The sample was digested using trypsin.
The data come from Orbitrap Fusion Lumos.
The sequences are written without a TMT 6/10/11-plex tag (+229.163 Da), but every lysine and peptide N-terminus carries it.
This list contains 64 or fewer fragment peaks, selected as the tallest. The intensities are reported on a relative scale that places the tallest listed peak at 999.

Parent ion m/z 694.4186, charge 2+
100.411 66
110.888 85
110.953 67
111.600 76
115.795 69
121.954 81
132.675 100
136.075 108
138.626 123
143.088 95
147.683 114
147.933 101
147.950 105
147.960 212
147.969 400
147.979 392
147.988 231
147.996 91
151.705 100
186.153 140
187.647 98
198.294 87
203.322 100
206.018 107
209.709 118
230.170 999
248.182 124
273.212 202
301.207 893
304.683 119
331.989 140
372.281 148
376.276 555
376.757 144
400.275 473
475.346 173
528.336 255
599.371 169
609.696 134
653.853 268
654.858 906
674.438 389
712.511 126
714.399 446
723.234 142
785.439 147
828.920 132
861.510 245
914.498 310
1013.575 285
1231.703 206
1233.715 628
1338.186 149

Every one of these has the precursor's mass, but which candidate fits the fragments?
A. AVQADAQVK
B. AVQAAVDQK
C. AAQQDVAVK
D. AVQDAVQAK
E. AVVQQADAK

The answer is A.

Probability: 0.99
Annotated peaks: 230.170 intact tag | 273.212 a1 | 301.207 b1 | 372.281 a2 | 376.276 y1 | 400.275 b2 | 475.346 y2 | 528.336 b3 | 599.371 b4 | 674.438 y4 | 714.399 b5 | 785.439 b6